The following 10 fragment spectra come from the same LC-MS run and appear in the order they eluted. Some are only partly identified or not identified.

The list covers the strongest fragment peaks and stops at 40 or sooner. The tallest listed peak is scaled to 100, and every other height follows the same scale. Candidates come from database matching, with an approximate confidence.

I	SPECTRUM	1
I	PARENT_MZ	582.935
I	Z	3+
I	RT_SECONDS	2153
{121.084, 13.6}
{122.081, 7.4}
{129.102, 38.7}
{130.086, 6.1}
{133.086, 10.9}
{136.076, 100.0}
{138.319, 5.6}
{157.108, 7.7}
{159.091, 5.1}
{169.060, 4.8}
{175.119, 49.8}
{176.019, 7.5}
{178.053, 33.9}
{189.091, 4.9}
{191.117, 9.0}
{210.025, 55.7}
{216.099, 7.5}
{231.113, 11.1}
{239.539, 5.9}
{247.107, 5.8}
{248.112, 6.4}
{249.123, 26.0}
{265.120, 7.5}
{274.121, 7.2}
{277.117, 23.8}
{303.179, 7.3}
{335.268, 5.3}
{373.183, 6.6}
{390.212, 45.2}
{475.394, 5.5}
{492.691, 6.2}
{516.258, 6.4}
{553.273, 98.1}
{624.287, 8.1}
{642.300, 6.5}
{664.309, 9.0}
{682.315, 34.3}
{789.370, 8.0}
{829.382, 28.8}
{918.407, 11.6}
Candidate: FAQHGTFEFEYSQR, probability 99%
Neutral mass: 1745.783 Da
Peak assignments:
Y immonium 136.076
y1-H2O+ 157.108
y1+ 175.119
a2+ 191.117
int SQ 216.099
int TF-H2O 231.113
int TF 249.123
int FE 277.117
y2+ 303.179
y3-NH3+ 373.183
y3+ 390.212
y4+ 553.273
b6-H2O+ 624.287
b6+ 642.300
y5-H2O+ 664.309
y5+ 682.315
b7+ 789.370
y6+ 829.382
b8+ 918.407

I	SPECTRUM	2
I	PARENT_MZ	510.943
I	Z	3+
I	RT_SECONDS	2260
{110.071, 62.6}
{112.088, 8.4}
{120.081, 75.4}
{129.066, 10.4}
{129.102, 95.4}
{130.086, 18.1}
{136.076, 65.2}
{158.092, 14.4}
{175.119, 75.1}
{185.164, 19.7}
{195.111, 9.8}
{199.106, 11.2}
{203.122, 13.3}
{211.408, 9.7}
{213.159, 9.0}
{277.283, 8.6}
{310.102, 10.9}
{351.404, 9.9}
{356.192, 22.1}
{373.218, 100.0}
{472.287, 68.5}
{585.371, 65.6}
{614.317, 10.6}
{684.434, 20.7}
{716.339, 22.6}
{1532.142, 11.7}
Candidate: KDC(+57.02)IQAMVIVPTR, probability 99%
Neutral mass: 1529.807 Da
Peak assignments:
R-NH3 immonium 112.088
y1-NH3+ 158.092
y1+ 175.119
int VI-CO 185.164
int PT 199.106
int VI 213.159
y3-NH3+ 356.192
y3+ 373.218
y4+ 472.287
y5+ 585.371
y6+ 684.434
b6+ 716.339

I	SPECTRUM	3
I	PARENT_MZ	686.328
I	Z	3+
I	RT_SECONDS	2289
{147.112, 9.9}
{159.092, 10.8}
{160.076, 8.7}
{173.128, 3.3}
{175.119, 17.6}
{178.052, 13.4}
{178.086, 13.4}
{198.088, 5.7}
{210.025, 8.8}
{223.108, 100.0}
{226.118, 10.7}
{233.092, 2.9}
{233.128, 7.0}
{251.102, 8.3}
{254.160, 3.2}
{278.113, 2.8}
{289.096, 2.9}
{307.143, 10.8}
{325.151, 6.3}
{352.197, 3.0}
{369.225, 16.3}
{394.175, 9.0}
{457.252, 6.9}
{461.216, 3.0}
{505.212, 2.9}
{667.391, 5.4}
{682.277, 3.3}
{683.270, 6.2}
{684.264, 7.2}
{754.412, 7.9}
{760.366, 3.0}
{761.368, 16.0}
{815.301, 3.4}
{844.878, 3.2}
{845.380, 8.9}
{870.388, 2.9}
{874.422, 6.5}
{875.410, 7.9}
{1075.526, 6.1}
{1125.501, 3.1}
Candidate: QAAAVNEATC(+57.02)TWSGQLPPR, probability 60%
Neutral mass: 2055.962 Da
Peak assignments:
W immonium 159.092
y1+ 175.119
y2-H2O+ 254.160
b4-NH3+ 325.151
y3-NH3+ 352.197
y3+ 369.225
y6+ 667.391
y7+ 754.412

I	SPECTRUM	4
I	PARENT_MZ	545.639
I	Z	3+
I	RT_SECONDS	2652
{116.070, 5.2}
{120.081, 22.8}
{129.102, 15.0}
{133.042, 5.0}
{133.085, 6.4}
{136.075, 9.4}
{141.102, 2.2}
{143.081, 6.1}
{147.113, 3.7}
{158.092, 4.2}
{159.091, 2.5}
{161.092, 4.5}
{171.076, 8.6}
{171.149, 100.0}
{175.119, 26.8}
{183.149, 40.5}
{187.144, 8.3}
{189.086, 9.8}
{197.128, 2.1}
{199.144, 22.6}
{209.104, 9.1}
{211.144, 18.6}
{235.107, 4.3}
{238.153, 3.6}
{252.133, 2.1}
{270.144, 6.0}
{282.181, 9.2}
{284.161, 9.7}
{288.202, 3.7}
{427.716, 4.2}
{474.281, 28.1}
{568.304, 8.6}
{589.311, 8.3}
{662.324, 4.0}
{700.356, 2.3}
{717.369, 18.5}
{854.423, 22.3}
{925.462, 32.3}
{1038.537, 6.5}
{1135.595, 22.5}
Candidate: QQAVLLKHQERER, probability 90%
Neutral mass: 1633.895 Da
Peak assignments:
y1-NH3+ 158.092
y1+ 175.119
y6++ 427.716
y4+ 589.311
y5+ 717.369
y6+ 854.423

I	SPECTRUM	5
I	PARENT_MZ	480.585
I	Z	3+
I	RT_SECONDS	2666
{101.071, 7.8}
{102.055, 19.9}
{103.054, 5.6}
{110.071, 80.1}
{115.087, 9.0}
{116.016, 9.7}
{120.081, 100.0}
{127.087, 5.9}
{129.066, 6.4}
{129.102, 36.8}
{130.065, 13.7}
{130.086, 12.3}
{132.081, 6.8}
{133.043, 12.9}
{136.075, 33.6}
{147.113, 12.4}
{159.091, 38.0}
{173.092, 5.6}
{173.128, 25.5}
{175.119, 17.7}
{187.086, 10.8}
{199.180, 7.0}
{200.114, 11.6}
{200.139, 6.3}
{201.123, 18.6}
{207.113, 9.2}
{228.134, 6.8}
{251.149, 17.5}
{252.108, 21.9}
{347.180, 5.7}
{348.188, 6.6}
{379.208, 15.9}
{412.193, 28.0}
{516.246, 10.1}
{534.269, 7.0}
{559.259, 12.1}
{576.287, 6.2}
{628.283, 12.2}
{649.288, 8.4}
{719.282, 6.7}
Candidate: LHQLWLDWNSK, probability 99%
Neutral mass: 1438.733 Da
Peak assignments:
Q immonium 101.071
H immonium 110.071
y1-H2O+ 129.102
y1-NH3+ 130.086
y1+ 147.113
W immonium 159.091
b2+ 251.149
y3+ 348.188
b3+ 379.208
y4+ 534.269
y5+ 649.288

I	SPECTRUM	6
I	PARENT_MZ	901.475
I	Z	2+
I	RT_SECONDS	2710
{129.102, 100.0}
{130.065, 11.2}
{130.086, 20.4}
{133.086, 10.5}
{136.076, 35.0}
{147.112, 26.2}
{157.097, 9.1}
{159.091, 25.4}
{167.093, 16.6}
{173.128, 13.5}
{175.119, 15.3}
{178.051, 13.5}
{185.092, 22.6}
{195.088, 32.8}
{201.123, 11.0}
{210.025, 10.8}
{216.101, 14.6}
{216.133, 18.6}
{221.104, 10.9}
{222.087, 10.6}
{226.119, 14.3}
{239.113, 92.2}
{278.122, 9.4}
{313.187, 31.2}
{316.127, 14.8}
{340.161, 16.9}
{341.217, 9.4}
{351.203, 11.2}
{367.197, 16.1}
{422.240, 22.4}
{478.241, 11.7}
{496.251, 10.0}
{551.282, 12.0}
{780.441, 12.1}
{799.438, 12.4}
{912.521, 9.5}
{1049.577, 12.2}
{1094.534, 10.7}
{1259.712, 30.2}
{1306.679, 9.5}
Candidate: THTGVVLSVEEVEAGFK, probability 90%
Neutral mass: 1800.935 Da
Peak assignments:
y1-H2O+ 129.102
y1-NH3+ 130.086
y1+ 147.112
b2-H2O+ 221.104
b2+ 239.113
b3+ 340.161
y3+ 351.203
y4+ 422.240
b5-H2O+ 478.241
b5+ 496.251
y5+ 551.282
y10+ 1094.534
y12+ 1306.679

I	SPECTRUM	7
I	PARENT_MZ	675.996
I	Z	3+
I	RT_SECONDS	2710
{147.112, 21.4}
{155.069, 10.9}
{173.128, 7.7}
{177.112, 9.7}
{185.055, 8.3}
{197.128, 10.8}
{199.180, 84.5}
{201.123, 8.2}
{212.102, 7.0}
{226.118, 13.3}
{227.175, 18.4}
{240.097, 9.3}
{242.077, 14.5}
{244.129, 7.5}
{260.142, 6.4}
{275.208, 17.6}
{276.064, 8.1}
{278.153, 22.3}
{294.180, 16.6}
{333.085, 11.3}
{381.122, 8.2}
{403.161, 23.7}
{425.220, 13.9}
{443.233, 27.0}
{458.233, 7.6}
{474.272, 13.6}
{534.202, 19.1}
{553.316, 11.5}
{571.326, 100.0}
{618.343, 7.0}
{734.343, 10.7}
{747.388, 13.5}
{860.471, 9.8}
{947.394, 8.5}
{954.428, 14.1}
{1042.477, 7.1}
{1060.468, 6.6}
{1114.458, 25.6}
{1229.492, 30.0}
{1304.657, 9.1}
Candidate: LLDC(+57.02)GYFESVRDPPVMK, probability 90%
Neutral mass: 2024.966 Da
Peak assignments:
y1+ 147.112
a2+ 199.180
b2+ 227.175
y2-H2O+ 260.142
y2+ 278.153
int PPV 294.180
int DC(+57.02)G 333.085
int C(+57.02)GY 381.122
int PPVM 425.220
int SVRD 458.233
y4+ 474.272
y5+ 571.326
y11+ 1304.657

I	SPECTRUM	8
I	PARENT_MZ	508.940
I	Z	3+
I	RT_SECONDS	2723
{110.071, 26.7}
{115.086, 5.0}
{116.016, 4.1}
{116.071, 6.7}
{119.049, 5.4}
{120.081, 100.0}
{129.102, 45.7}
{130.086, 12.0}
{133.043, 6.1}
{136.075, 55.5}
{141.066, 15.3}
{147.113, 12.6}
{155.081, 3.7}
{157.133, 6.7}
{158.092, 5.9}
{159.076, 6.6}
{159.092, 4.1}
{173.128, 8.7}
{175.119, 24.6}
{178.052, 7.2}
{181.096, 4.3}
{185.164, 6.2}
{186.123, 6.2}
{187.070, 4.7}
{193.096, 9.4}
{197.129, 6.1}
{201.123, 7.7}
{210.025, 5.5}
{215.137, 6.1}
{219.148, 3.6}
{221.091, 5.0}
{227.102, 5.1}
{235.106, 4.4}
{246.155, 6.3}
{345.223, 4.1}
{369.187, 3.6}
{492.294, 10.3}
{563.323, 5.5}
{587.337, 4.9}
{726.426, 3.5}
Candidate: KISEIEDFAFVAR, probability 90%
Neutral mass: 1523.798 Da
Peak assignments:
F immonium 120.081
y1-NH3+ 158.092
y1+ 175.119
y2+ 246.155
y3+ 345.223
y4+ 492.294
y5+ 563.323

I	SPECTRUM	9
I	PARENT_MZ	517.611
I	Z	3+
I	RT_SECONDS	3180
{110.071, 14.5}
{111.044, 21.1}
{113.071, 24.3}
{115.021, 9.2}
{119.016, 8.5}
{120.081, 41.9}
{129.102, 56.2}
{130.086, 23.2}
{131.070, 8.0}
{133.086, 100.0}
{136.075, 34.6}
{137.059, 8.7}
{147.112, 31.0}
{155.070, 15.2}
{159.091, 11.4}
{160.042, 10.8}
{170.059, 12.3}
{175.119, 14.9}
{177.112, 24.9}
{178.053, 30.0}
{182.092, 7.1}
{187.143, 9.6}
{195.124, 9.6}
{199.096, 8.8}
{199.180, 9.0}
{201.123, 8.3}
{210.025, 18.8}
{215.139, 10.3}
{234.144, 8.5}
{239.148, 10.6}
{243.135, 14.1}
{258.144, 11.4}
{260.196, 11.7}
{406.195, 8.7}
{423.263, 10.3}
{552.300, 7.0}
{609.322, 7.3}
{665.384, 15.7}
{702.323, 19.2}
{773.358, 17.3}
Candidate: GMLREDAILEYLK, probability 99%
Neutral mass: 1549.811 Da
Peak assignments:
y1-H2O+ 129.102
y1-NH3+ 130.086
Y immonium 136.075
y1+ 147.112
y2+ 260.196
int LEY 406.195
y3+ 423.263
y4+ 552.300
y5+ 665.384
b6+ 702.323
b7+ 773.358

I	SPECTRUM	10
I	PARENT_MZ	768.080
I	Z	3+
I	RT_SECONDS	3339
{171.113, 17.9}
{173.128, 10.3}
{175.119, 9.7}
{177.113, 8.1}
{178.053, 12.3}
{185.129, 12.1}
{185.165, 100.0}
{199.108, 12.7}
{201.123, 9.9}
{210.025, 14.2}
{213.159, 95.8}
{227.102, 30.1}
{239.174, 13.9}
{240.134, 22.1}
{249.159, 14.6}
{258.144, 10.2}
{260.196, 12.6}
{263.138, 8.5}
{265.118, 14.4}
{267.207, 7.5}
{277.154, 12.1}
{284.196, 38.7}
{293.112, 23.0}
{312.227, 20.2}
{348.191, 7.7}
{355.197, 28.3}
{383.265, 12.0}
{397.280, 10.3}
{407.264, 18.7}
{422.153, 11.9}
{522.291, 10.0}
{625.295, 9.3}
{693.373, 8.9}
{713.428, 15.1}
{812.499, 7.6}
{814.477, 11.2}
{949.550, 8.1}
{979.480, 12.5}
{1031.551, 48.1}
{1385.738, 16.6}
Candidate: VLVALYEEPEKPNNALDFLK, probability 90%
Neutral mass: 2301.218 Da
Peak assignments:
int VA 171.113
int AL 185.129
a2+ 185.165
int EP-CO 199.108
b2+ 213.159
int EP 227.102
int EK-H2O 240.134
int LY-CO 249.159
int EK 258.144
y2+ 260.196
int YE-CO 265.118
int LY 277.154
int LVA 284.196
int YE 293.112
b3+ 312.227
int ALY 348.191
int PEK 355.197
b4+ 383.265
int LVAL 397.280
y3+ 407.264
int YEE 422.153
y4+ 522.291
int PNNALD 625.295
y12++ 693.373
y9+ 1031.551
y12+ 1385.738

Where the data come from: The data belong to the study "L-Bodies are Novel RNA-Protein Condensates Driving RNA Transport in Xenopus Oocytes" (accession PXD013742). The specimen is from Xenopus laevis. The study isolates L-bodies, RNA-protein condensates involved in RNA localization in Xenopus oocytes, and characterizes their proteome. Cross-linked stage II oocyte lysate was separated by size-exclusion chromatography, and void-volume fraction pools were immunoprecipitated with antibodies against an hnRNP protein or Staufen, or with control IgG, for LC-MS/MS. Sample conditions: material: oocyte lysate, cross-linked, size-exclusion void-volume fractions; time: stage II oocyte. Protease used: trypsin. Spectrometer: Q Exactive.